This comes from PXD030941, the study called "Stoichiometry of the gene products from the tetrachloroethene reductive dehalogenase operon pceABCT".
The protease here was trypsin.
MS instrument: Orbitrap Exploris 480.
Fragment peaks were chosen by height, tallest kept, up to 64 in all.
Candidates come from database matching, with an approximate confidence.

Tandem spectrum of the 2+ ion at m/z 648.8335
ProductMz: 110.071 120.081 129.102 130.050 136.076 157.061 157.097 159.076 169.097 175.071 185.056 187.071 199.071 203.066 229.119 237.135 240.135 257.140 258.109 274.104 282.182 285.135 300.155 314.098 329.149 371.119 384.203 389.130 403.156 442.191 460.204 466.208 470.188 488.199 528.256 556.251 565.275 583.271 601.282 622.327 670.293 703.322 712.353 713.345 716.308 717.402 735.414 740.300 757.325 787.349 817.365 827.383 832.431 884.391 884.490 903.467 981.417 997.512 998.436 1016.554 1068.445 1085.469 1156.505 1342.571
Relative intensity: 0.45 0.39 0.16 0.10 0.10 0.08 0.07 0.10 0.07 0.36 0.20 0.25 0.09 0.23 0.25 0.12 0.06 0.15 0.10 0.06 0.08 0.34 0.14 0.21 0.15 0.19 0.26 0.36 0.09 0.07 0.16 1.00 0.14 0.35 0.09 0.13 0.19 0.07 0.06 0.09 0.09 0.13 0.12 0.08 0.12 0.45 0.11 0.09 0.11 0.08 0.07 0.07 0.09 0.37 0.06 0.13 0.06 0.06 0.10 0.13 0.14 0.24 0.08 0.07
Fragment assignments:
F immonium	120.081
a2	159.076
b2	187.071
b3	300.155
y6	622.327
y7-H2O	717.402
y7	735.414
y9	997.512
Leading candidate: EGIDFIAASFAR
Estimated probability: 0.90
Modifications: none | Molecular formula: C59H89N15O18 | Monoisotopic mass: 1295.6510 Da | Precursor error: +1.1 ppm | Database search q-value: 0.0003 | Precursor neutral mass: 1295.652 Da